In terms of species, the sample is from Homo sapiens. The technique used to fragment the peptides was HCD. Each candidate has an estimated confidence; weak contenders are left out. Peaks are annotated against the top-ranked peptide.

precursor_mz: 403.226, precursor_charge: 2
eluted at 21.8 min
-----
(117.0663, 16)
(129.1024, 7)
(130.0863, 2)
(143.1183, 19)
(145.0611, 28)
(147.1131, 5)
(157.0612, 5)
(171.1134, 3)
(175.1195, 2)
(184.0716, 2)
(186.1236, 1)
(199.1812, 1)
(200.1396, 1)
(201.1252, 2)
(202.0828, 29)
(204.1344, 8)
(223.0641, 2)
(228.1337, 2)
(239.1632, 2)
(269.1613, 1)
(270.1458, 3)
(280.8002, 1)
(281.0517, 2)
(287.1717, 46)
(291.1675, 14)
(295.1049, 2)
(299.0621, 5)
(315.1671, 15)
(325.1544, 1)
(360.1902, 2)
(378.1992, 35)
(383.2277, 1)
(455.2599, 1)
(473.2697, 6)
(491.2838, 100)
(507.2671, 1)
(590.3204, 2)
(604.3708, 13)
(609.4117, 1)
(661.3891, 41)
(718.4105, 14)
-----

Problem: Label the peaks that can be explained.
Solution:
m/z 147.1131: y1 +K
m/z 204.1344: y2 +G
m/z 291.1675: y3 +S
m/z 378.1992: y4 +S
m/z 491.2838: y5 +L
m/z 604.3708: y6 +I
m/z 661.3891: y7 +G
m/z 718.4105: y8 +G
m/z 145.0611: b2 +SG
m/z 202.0828: b3 +G
m/z 315.1671: b4 +I
m/z 129.1024: y1-18
m/z 130.0863: y1-17
m/z 186.1236: y2-18
m/z 360.1902: y4-18
m/z 473.2697: y5-18
m/z 184.0716: b3-18
m/z 117.0663: a2
m/z 287.1717: a4
m/z 143.1183: internal GI-28
m/z 171.1134: internal GI
m/z 201.1252: internal LS
m/z 228.1337: internal GGI

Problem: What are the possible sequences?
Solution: {"SGGILSSGK": "99%"}

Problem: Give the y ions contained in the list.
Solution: y1, y2, y3, y4, y5, y6, y7 and y8.

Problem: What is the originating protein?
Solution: E3 ubiquitin-protein ligase RNF19B (RNF19B, Q6ZMZ0), residues 525 to 533.

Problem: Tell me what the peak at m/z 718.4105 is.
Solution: The peak at m/z 718.4105 is the ion y8, which here means the last 8 residues (GGILSSGK), charge 1+.

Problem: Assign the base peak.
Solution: Ion: y5. m/z: 491.2838. Corresponds to the last 5 residues (LSSGK), charge 1+.